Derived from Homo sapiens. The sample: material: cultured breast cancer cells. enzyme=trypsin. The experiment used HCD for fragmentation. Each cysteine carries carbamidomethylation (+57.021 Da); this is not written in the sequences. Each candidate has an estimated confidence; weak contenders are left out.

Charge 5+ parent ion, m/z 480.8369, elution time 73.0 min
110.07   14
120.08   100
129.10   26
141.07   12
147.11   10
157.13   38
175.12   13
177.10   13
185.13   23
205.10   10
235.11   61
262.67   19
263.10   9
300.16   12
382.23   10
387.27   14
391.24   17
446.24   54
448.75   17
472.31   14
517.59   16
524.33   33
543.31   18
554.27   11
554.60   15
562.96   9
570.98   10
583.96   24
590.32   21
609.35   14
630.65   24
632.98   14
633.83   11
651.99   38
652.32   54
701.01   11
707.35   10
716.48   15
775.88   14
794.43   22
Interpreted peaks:
* 175.12 = y1
* 387.27 = y3
* 524.33 = y4
* 262.67 = y4^2
* 391.24 = y6^2
* 448.75 = y7^2
* 590.32 = y9^2
* 633.83 = y10^2
* 707.35 = y11^2
* 775.88 = y12^2
* 517.59 = y12^3
* 583.96 = y14^3
* 632.98 = y15^3
* 651.99 = y16^3
* 701.01 = y17^3
* 185.13 = b2
* 300.16 = b3
* 382.23 = y6-H2O^2
* 157.13 = a2
* 177.10 = int(FG-CO)
* 205.10 = int(FG)
* 235.11 = int(DF-CO)
* 263.10 = int(DF)
* 110.07 = immonium H
* 120.08 = immonium F
* 652.32 = y16^3 isotope
Shortlist:
1) LADFGFAQHM[+15.9949]SPWDEKHVLR (0.99)
Modifications: oxidation on M10
Chemical formula: C109H158N30O30S
Backbone bonds with an ion: 14 of 19
Protein: Serine/threonine-protein kinase ULK3 (ULK3, Q6PHR2)
Organism: Homo sapiens
Measured neutral mass: 2399.148 Da